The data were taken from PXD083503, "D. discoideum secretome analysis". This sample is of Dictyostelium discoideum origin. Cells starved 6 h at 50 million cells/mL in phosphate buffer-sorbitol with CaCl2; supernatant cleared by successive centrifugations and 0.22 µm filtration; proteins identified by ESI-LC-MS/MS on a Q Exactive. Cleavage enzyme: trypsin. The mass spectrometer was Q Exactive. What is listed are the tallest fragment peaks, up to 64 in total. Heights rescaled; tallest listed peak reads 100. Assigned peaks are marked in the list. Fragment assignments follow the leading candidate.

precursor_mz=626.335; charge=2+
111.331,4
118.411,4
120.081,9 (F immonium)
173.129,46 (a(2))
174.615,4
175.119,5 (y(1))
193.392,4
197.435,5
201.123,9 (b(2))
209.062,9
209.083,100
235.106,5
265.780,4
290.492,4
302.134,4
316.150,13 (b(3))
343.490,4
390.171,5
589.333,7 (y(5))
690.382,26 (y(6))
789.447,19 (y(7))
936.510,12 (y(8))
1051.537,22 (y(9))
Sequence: SIDFVTTEIAR
Posterior probability: 99%
Mods: none; Matched intensity: 52%; Bond coverage: 6 of 10; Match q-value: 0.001; Taxon: Dictyostelium discoideum; Neutral mass: 1250.655 Da; Order not shown by the fragments: S1-I2, T7-A10